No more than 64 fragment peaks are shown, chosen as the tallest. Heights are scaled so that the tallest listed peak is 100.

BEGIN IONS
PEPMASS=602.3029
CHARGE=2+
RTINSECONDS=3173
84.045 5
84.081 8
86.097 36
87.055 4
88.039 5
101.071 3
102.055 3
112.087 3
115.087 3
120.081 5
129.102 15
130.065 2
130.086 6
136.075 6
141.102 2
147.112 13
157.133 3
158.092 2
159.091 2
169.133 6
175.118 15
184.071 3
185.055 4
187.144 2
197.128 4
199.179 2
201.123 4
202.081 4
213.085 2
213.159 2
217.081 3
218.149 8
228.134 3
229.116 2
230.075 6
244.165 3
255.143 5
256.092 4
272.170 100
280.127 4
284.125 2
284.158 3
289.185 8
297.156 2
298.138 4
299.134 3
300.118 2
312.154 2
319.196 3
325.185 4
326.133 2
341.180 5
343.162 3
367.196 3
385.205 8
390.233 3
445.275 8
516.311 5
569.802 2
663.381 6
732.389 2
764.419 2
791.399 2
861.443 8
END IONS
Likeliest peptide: GGVEETWANLK 0.90
Formula: C53H82N14O18; Calculated mass: 1202.5932 Da; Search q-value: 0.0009; Source protein: Coiled coil domain-containing protein (NITMOv2_3897, A0A0K2GHF3)
Fragment assignments: 86.097 imm(L/I) | 129.102 y1-H2O | 147.112 y1 | 84.081 imm(K-NH3) | 861.443 y7 | 445.275 y4 | 130.086 y1-NH3 | 84.045 imm(E-H2O) | 87.055 a2 | 102.055 imm(E) | 343.162 b4 | 159.091 imm(W)

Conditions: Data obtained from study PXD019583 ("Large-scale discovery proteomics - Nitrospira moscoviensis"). Organism of origin: Nitrospira moscoviensis. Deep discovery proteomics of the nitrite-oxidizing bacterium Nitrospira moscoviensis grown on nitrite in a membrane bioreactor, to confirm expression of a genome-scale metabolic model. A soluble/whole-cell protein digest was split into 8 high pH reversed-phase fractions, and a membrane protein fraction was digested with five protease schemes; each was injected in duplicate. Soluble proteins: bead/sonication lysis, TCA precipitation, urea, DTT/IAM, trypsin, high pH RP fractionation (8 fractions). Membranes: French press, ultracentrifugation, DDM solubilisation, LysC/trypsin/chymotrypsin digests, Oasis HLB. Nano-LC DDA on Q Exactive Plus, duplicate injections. Conditions of this sample: run type: fraction series; strain: M-1; genome: NZ_CP011801.1; material: cells; medium: NOB mineral salts medium with nitrite; setting: membrane bioreactor, steady state; extract: soluble protein fraction, high pH reversed-phase fractionated; fraction: high pH fraction 3. Protein cleavage by trypsin.